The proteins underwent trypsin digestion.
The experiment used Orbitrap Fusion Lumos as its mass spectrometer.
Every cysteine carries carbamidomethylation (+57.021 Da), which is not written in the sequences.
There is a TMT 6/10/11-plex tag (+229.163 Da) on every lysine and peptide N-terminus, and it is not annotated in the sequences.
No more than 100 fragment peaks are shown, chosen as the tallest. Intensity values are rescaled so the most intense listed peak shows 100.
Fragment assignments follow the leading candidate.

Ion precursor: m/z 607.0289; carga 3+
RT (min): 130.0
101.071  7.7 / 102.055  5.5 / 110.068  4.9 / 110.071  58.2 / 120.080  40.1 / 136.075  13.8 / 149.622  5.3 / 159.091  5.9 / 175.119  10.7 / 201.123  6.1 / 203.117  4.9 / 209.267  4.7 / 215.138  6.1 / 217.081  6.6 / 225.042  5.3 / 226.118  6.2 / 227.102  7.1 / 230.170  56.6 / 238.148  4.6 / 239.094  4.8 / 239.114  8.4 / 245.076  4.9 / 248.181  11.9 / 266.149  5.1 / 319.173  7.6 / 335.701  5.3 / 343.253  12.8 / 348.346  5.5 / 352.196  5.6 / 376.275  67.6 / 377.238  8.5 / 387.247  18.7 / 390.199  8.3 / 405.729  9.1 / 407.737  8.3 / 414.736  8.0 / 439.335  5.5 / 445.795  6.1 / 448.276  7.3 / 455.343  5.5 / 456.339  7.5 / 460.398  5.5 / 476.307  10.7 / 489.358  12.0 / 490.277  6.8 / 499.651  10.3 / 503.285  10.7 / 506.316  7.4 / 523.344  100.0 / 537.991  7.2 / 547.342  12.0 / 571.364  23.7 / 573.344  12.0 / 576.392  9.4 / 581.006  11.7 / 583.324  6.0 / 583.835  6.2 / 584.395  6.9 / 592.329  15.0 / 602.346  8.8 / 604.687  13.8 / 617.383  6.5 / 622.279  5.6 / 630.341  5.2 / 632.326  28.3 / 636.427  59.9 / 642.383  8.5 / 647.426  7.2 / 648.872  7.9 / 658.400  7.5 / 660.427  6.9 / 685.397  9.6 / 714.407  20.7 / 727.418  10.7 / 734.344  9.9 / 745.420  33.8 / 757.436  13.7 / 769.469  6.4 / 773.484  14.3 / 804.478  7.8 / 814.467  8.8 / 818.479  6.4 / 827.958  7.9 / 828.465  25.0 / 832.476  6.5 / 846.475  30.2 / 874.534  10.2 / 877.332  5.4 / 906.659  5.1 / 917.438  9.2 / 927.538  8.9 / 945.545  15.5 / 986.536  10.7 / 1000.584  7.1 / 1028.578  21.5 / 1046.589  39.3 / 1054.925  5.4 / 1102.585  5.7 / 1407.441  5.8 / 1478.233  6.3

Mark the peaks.
110.07	immonium H
120.08	immonium F
201.12	int(TV)
230.17	tag ion
239.11	int(TH)
343.25	b(1)
352.20	int(THL)
376.28	y(1)
387.25	y(4)++
456.34	b(2)
506.32	y(2)-NH3
523.34	y(2)
571.36	b(3)
583.32	b(9)-H2O++
592.33	b(9)++
636.43	y(3)
648.87	b(10)++
658.40	b(4)
727.42	b(5)-H2O
773.48	y(4)
818.48	a(6)
828.47	b(6)-H2O
846.48	b(6)
874.53	y(5)
927.54	b(7)-H2O
945.55	b(7)
1028.58	b(8)-H2O
1046.59	b(8)

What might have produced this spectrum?
LLDSSTVTHLFK, probability 0.99

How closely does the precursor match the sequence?
A theoretical m/z of 607.0292 puts the error at -0.4 ppm.

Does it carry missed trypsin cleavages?
Zero missed sites.

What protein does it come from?
Proteasome subunit alpha type (PSMA6, A0ABI7X188), residues 60 to 71.